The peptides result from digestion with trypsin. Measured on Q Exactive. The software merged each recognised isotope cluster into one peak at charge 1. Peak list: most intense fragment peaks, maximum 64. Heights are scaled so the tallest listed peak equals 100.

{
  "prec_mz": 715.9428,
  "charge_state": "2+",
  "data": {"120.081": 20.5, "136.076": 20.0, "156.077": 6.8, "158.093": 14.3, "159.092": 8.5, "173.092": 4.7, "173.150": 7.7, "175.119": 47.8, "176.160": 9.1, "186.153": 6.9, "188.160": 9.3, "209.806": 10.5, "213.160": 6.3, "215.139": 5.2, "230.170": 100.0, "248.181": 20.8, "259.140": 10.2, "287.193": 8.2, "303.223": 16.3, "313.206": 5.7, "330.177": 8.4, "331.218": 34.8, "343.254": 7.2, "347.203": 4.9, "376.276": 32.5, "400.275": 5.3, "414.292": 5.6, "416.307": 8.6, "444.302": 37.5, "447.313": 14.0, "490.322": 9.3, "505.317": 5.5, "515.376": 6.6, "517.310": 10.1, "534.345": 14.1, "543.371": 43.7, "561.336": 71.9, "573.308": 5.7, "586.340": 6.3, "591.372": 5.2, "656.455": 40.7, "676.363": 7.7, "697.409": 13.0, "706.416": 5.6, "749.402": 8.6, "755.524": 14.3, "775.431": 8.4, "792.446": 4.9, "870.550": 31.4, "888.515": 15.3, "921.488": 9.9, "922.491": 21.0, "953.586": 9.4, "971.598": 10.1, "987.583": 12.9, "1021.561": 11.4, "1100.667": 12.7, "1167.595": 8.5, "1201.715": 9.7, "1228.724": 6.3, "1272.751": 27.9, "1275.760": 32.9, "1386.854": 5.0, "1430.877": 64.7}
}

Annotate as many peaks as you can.
y1 175.12; y3 347.20; y5 561.34; y6 676.36; y7 775.43; y8 888.52; y9 987.58; y10 1100.67; b1 331.22; b2 444.30; b3 543.37; b4 656.46; b5 755.52; b6 870.55; b7 971.60; y1-NH3 158.09; y2-NH3 259.14; y3-NH3 330.18; b7-H2O 953.59; a1 303.22; a2 416.31; a3 515.38; prec 1430.88; int. AT 173.09; int. LV 213.16; int. TL 215.14; intact tag 230.17

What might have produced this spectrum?
[+229.1629]-TLVLVDTLATR, 0.99

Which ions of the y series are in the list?
y1, y3, y5, y6, y7, y8, y9 and y10.

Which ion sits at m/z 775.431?
The signal at m/z 775.431 corresponds to y7, namely the last 7 residues (VDTLATR), charge 1+.